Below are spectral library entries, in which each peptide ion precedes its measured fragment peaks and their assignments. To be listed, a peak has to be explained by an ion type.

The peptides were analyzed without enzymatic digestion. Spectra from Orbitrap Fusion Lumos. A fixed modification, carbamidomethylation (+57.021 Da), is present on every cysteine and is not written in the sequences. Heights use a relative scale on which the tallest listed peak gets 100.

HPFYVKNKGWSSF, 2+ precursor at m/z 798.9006
• (110.071 10) immonium H
• (235.118 32) b2
• (364.175 11) b3-H2O
• (408.191 4) internal PFY
• (608.312 3) y10++
• (664.339 2) b11-NH3++
• (672.842 3) b11++
• (681.841 3) y11++
• (711.347 2) y6
• (825.387 6) y7
• (868.443 3) b7-H2O
• (953.481 8) y8
• (1052.536 4) y9
• (1215.612 16) y10
• (1239.635 19) b10-H2O
• (1326.667 13) b11-H2O
• (1362.677 28) y11
• (1413.706 16) b12-H2O
• (1431.706 11) b12
• (1459.738 63) y12
• (1596.789 100) prec
How sure: confident

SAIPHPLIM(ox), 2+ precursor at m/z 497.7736
• (110.071 5) immonium H
• (131.081 22) a2
• (159.076 18) b2
• (166.053 27) y1
• (207.124 4) internal PH-CO
• (211.144 8) internal IP
• (235.118 19) internal PH
• (272.160 5) b3
• (279.137 15) y2
• (324.227 7) internal PLI
• (348.202 5) internal IPH
• (425.275 9) y4-CH4SO
• (445.255 14) internal IPHP
• (461.285 3) internal HPLI
• (489.273 78) y4
• (506.272 5) b5
• (558.339 22) internal PHPLI
• (626.331 8) y5
• (659.386 21) y6-CH4SO
• (688.413 3) a7
• (716.408 12) b7
• (723.385 100) y6
• (772.472 9) y7-CH4SO
• (801.501 4) a8
• (829.495 11) b8
• (836.469 22) y7
• (907.506 3) y8
How sure: confident

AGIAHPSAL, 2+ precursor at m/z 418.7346
• (101.070 11) a2
• (110.071 31) immonium H
• (129.066 19) b2
• (132.102 51) y1
• (157.097 4) internal PS-CO
• (159.076 4) internal SA
• (181.108 9) internal AH-CO
• (185.092 14) internal PS
• (203.138 14) y2
• (209.103 30) internal AH
• (235.118 20) internal HP
• (238.118 11) internal PSA-H2O
• (242.149 7) b3
• (256.128 14) internal PSA
• (290.170 7) y3
• (322.186 34) internal IAH
• (369.212 7) y4-H2O
• (379.207 48) internal GIAH
• (387.222 100) y4
• (393.187 9) internal AHPS
• (422.249 28) a5
• (450.244 40) b5
• (506.271 22) y5-H2O
• (524.281 15) y5
• (547.298 5) b6
• (577.307 18) y6-H2O
• (595.318 43) y6
• (606.334 12) a7
• (616.318 18) b7-H2O
• (634.329 43) b7
• (677.371 21) a8
• (687.355 16) b8-H2O
• (705.366 31) b8
• (708.402 25) y7
• (747.412 6) y8-H2O
• (765.423 80) y8
How sure: confident